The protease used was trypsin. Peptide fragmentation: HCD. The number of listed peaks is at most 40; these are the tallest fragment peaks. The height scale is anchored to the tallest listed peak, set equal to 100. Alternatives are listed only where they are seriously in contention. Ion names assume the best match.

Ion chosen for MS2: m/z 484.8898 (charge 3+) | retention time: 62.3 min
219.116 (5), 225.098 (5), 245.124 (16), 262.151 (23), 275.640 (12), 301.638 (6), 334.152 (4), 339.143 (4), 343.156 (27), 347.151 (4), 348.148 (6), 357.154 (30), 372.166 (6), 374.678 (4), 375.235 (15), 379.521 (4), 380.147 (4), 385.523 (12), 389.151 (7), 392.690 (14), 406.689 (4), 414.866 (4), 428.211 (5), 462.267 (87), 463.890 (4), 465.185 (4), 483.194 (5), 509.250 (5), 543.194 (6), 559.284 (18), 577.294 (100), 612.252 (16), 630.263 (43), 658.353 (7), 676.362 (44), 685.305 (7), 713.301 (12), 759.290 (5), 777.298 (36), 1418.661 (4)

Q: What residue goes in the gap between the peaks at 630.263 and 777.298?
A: The gap amounts to 147.035; the matching residue is methionine (M) with oxidation at residue mass 147.035.

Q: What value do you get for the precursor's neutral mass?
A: Multiplying (m/z − 1.00728) by 3 gives a neutral mass of 1451.648 Da.

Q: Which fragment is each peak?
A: int(SH) (225.10), y2-NH3 (245.12), y2 (262.15), int(SHGG) (339.14), b3 (372.17), y3 (375.24), b8-H2O^2+ (380.15), b8^2+ (389.15), y4 (462.27), y5-H2O (559.28), y5 (577.29), b7-H2O (612.25), b7 (630.26), y6-H2O (658.35), y6 (676.36), b8-CH4SO (713.30), b8-H2O (759.29), b8 (777.30)

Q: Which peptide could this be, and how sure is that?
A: FSHGGSGM[+15.9949]VDSISR
Certainty: high

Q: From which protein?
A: Bacteriochlorophyll a protein (fmoA, Q46393), residues 225 to 238.

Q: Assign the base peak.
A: m/z 577.294 = y5; the last 5 residues (DSISR), charge 1+.

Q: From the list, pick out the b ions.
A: b3, b7 and b8.